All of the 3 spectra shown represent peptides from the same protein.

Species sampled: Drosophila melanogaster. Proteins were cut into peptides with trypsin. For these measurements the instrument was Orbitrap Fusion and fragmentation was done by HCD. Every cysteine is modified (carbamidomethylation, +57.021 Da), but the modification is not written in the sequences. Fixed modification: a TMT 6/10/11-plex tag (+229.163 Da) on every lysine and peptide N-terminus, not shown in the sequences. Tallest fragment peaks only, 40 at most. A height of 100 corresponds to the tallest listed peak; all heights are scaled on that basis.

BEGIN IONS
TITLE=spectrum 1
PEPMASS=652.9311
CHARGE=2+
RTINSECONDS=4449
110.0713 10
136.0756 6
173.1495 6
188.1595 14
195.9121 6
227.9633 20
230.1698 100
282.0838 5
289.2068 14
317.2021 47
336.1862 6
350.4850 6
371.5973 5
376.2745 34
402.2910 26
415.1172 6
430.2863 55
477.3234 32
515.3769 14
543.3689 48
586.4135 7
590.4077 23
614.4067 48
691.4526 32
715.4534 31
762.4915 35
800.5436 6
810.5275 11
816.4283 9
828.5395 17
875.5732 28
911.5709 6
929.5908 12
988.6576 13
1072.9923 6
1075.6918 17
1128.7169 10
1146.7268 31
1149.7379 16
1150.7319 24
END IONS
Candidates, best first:
- SLLATLTK (prob. 0.99)
Assigned peaks: 230.17 tag ion; 289.21 a1; 317.20 b1; 376.27 y1; 402.29 a2; 430.29 b2; 477.32 y2; 515.38 a3; 543.37 b3; 586.41 a4; 590.41 y3; 614.41 b4; 691.45 y4; 715.45 b5; 762.49 y5; 800.54 a6; 810.53 b6-H2O; 828.54 b6; 875.57 y6; 911.57 b7-H2O; 929.59 b7; 988.66 y7

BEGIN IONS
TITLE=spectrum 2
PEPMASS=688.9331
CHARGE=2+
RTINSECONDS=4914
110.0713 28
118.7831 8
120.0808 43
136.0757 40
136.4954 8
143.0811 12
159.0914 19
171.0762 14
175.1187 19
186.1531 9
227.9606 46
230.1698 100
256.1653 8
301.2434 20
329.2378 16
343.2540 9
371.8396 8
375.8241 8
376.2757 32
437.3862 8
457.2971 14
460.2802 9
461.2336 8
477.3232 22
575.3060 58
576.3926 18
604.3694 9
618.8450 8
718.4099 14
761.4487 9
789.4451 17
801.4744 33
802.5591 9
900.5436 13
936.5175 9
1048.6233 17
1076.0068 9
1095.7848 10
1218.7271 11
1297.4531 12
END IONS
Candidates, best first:
- VMDLLVTK (prob. 0.99)
Assigned peaks: 230.17 tag ion; 301.24 a1; 329.24 b1; 376.28 y1; 460.28 b2; 477.32 y2; 575.31 b3; 576.39 y3; 801.47 b5; 802.56 y5; 900.54 b6; 1048.62 y7

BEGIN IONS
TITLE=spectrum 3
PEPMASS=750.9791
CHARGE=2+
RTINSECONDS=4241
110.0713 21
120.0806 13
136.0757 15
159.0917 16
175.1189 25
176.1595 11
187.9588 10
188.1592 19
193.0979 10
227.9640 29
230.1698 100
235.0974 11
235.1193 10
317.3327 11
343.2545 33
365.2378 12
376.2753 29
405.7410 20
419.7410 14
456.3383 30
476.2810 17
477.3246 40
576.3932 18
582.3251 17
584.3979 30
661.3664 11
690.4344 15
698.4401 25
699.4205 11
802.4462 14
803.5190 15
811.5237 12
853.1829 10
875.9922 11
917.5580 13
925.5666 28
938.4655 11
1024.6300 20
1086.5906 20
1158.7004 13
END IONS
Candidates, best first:
- LLQNLNVTK (prob. 0.99)
Assigned peaks: 230.17 tag ion; 343.25 b1; 376.28 y1; 456.34 b2; 477.32 y2; 576.39 y3; 584.40 b3; 690.43 y4; 698.44 b4; 803.52 y5; 811.52 b5; 917.56 y6; 925.57 b6; 1024.63 b7; 1158.70 y8

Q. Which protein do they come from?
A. HEAT repeat-containing protein 1 homolog (Heatr1, Q9VM75).